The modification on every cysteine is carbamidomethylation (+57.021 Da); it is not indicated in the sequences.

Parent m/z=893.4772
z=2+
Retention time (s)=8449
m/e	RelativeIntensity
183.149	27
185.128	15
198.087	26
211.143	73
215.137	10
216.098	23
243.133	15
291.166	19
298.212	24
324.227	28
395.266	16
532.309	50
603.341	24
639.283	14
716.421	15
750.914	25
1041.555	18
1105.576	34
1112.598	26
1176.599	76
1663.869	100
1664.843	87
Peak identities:
* 198.087 = b3-H2O+
* 216.098 = b3+
* 291.166 = y3+
* 298.212 = int(LIA)
* 324.227 = int(PLI)
* 395.266 = int(APLI)
* 532.309 = y6+
* 603.341 = y7+
* 716.421 = y8+
* 1105.576 = y12+
* 1112.598 = y13-CH4SO+
* 1176.599 = y13+
Candidate: GTGAPLIAGNM(ox)ALAGLASGK (0.90)
Chemical formula: C76H132N22O25S; Theoretical neutral mass: 1784.9455 Da; Mass error: -3.1 ppm; Matched intensity: 48%; Bonds covered: 7 of 19; From protein: Outer membrane protein assembly factor BamB (bamB, Q9HXJ7); Taxon: Pseudomonas aeruginosa; Residues whose order the peaks leave open: G1-G3, A4-I7, G9-A12, G15-A17, S18-K20

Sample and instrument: The biological material was derived from Pseudomonas aeruginosa PAO1. Sample conditions: material: cells; medium: M9 minimal medium; time: 16 h (mid-log phase). Proteolysis: trypsin. Instrument of acquisition: Q Exactive.